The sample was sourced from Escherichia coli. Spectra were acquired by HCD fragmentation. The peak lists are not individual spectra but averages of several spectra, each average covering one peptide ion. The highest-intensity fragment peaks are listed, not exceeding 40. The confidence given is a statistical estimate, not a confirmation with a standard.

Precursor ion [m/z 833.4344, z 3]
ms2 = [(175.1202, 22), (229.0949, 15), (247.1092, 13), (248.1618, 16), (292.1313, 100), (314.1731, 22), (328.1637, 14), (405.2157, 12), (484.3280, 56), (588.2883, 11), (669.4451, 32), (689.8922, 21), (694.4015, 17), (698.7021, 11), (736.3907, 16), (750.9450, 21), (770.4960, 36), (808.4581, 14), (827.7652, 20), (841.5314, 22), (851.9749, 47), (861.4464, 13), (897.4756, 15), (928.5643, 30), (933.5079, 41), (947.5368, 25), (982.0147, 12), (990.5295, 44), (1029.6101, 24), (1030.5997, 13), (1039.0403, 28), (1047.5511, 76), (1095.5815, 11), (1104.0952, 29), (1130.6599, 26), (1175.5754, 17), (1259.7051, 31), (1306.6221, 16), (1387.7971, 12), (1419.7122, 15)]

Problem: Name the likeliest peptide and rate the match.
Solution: SGFLNNYSDLKETTSATGKPVLR
Conf.: 99%
Also possible: none

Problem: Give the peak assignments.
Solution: 175.1202 [y1]; 484.3280 [y4]; 669.4451 [y6]; 770.4960 [y7]; 841.5314 [y8]; 928.5643 [y9]; 1029.6101 [y10]; 1130.6599 [y11]; 1259.7051 [y12]; 1387.7971 [y13]; 694.4015 [y13++]; 750.9450 [y14++]; 808.4581 [y15++]; 851.9749 [y16++]; 933.5079 [y17++]; 990.5295 [y18++]; 1047.5511 [y19++]; 1104.0952 [y20++]; 736.3907 [y20+++]; 292.1313 [b3]; 405.2157 [b4]; 982.0147 [y18-NH3++]; 1039.0403 [y19-NH3++]; 1095.5815 [y20-NH3++]; 827.7652 [precursor-NH3+++]; 229.0949 [int(NN)]; 1030.5997 [y10 13C]